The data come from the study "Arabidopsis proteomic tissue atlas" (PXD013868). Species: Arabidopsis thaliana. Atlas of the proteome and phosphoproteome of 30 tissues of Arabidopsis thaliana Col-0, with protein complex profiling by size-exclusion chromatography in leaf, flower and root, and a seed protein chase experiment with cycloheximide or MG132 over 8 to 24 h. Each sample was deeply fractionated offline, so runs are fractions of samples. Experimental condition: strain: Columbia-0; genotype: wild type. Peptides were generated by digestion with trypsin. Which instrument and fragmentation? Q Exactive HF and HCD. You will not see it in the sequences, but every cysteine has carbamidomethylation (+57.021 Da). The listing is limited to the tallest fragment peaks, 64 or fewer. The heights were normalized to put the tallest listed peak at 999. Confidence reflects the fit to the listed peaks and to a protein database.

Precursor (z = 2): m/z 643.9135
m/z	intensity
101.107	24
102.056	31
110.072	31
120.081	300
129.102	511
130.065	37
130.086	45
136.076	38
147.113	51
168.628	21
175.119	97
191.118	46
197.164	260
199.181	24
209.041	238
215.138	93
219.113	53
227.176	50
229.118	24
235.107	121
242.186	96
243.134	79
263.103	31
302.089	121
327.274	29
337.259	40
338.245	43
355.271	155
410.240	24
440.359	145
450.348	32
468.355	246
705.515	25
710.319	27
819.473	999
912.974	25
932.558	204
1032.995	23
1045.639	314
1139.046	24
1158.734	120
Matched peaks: 175.12 is y(1), 819.47 is y(7), 410.24 is y(7)²⁺, 932.56 is y(8), 1045.64 is y(9), 1158.73 is y(10), 242.19 is b(2), 355.27 is b(3), 468.36 is b(4), 337.26 is b(3)-H2O, 338.25 is b(3)-NH3, 450.35 is b(4)-H2O, 101.11 is a(1), 327.27 is a(3), 440.36 is a(4), 199.18 is int LL-CO, 227.18 is int LL, 120.08 is imm F
Best candidate: KLLLPLVSTFR
Certainty: 0.99
Modified residues: none; Precursor mass error: +0.2 ppm; Cleavages seen: 5 of 10; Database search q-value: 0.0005; Precursor neutral mass: 1285.812 Da; Order taken from the database: P5-F10